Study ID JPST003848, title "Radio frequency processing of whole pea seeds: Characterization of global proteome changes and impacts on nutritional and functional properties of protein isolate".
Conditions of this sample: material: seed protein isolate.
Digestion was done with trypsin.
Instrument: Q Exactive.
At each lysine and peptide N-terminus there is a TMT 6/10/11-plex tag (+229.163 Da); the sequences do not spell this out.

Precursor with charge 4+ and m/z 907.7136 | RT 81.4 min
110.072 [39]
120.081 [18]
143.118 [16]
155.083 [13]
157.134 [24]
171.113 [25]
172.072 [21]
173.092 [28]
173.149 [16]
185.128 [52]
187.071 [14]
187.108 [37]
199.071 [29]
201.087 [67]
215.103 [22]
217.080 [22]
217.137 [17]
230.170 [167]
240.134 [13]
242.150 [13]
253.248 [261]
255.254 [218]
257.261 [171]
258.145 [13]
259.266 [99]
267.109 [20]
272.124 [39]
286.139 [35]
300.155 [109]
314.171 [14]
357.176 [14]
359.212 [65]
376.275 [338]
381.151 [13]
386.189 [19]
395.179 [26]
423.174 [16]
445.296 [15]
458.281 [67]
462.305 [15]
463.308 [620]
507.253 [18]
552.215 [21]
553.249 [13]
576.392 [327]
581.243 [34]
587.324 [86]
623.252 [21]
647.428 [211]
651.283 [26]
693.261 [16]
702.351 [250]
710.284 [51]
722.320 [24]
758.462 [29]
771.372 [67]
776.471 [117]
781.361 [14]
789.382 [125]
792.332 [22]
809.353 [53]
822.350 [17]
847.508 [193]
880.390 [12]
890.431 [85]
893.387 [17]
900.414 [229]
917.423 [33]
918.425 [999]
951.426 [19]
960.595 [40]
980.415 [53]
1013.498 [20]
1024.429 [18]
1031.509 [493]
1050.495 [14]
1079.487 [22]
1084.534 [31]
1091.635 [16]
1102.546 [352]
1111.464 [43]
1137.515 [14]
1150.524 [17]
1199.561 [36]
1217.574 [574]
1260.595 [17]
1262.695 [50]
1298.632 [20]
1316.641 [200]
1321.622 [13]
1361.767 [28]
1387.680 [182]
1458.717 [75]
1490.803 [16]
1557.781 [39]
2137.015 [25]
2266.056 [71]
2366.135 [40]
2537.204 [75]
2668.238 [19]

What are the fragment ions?
y1 = 376.275, y2 = 463.308, y3 = 576.392, y4 = 647.428, y5 = 776.471, y6 = 847.508, y7 = 960.595, y8 = 1091.635, y10 = 1262.695, y11 = 1361.767, y12 = 1490.803, b1 = 359.212, b2 = 458.281, b3 = 587.324, b4 = 702.351, b5 = 789.382, b6 = 918.425, b7 = 1031.509, b8 = 1102.546, b9 = 1217.574, b10 = 1316.641, b11 = 1387.680, b12 = 1458.717, b13 = 1557.781, b21 = 2366.135, b23 = 2537.204, b24 = 2668.238, y2-H2O = 445.296, y5-H2O = 758.462, b5-H2O = 771.372, b6-H2O = 900.414, b7-H2O = 1013.498, b8-H2O = 1084.534, b9-H2O = 1199.561, b10-H2O = 1298.632, b23-NH3²⁺ = 1260.595, a6 = 890.431, int. VA-CO = 143.118, int. LA-CO = 157.134, int. VA = 171.113, int. GN = 172.072, int. AE-CO = 173.092, int. LA = 185.128, int. AD = 187.071, int. VS = 187.108, int. SE-H2O = 199.071, int. AE = 201.087, int. DV = 215.103, int. SE = 217.080, int. AVS-H2O = 240.134, int. VAA = 242.150, int. AVS = 258.145, int. HE = 267.109, int. AEA = 272.124, int. ADV = 286.139, int. LAD = 300.155, int. ELA = 314.171, int. ADVA = 357.176, int. NHE = 381.151, int. GNNH = 423.174, immonium H = 110.072, whole tag = 230.170

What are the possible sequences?
EVEDSELADVAAVSAGNNHEVGNMIAEALSK [very strong, 99%]